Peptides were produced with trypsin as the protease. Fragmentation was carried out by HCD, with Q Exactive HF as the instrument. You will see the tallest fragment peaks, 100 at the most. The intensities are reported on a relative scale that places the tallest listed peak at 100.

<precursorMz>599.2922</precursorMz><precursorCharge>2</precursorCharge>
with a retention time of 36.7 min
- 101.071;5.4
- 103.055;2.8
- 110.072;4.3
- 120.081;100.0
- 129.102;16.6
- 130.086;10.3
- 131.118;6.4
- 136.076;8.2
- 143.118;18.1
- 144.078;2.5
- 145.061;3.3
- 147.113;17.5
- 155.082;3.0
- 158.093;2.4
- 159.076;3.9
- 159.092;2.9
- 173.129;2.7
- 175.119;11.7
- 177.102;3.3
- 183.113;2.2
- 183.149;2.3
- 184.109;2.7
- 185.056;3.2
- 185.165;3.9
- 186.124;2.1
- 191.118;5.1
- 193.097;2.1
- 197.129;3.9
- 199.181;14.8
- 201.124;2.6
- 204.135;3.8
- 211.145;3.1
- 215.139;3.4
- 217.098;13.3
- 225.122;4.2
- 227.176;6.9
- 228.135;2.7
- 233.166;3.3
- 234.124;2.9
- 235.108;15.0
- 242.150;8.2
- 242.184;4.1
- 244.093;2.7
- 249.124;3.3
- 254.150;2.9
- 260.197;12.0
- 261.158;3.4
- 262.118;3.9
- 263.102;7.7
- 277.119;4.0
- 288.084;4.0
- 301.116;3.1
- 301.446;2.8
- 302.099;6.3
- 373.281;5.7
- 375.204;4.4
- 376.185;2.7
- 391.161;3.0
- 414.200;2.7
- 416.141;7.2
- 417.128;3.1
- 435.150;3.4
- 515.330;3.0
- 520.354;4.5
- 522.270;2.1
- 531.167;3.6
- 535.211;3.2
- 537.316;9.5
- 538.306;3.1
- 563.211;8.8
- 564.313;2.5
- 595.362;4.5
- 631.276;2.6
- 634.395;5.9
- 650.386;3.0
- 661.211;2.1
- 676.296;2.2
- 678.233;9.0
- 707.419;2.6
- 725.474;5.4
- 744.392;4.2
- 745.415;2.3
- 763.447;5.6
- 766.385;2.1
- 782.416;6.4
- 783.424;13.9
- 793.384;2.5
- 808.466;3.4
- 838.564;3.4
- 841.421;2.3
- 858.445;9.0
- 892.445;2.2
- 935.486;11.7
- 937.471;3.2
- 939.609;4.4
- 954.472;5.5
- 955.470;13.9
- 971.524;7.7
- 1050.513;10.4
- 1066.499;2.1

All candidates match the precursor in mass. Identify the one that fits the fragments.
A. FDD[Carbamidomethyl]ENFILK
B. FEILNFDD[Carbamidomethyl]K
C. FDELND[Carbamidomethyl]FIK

A, FDD[Carbamidomethyl]ENFILK. The b and y ions that match come to 11 for A, 3 for B and 5 for C.

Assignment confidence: probable, 90%
Fragment ions:
147.113 → y1
260.197 → y2
373.281 → y3
520.354 → y4
634.395 → y5
763.447 → y6
935.486 → y7
1050.513 → y8
263.102 → b2
435.150 → b3
678.233 → b5
129.102 → y1-H2O
130.086 → y1-NH3
242.184 → y2-H2O
745.415 → y6-H2O
661.211 → b5-NH3
235.108 → a2
375.204 → int. NFI
391.161 → int. ENF
416.141 → int. D[Carbamidomethyl]EN
417.128 → int. DD[Carbamidomethyl]E
531.167 → int. DD[Carbamidomethyl]EN
563.211 → int. D[Carbamidomethyl]ENF
120.081 → imm. F